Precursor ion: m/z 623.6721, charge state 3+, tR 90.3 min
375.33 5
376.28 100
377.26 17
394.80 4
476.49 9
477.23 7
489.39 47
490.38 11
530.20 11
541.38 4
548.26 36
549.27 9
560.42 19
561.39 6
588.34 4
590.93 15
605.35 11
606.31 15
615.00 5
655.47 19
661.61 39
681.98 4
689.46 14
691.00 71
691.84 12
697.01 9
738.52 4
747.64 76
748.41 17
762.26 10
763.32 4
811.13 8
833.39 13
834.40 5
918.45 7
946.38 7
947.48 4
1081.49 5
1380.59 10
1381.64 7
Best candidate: TFDLAPSWYVEALK[+229.1629]
Estimated confidence: 0.99
Competing matches: none in contention
Chemical formula: C87[13C]4H134N17[15N]O24; Monoisotopic mass: 1867.9923 Da; Error: +1.2 ppm; Share of listed intensity explained: 84%; Bonds covered: 9 of 13; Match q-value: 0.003; Neutral mass: 1867.994 Da; Order not shown by the fragments: T1-F2, D3-L4, P6-W8
What each peak is: 376.28 is y1; 377.26 is y1 isotope; 394.80 is y5 2+; 476.49 is y6 2+; 477.23 is b4; 489.39 is y2; 490.38 is y2 isotope; 530.20 is b5-H2O; 541.38 is b9 2+; 548.26 is b5; 549.27 is b5 isotope; 560.42 is y3; 561.39 is y3 isotope; 590.93 is b10 2+; 655.47 is b11 2+; 661.61 is y9 2+; 681.98 is b12-H2O 2+; 689.46 is y4; 691.00 is b12 2+; 697.01 is y10 2+; 738.52 is b13-H2O 2+; 747.64 is b13 2+; 811.13 is y12 2+; 918.45 is b8; 1081.49 is b9; 1380.59 is b12; 1381.64 is b12 isotope

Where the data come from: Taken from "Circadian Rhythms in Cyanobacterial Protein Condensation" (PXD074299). Sample source (organism): Synechococcus elongatus PCC 7942 = FACHB-805. Conditions of this sample: strain: PCC 7942; time: dawn; extract: insoluble pellet fraction. Cleavage enzyme: trypsin. How were the spectra acquired? On Orbitrap Fusion Lumos, using CID. MS2 resolution: low (0.5 m/z tolerance).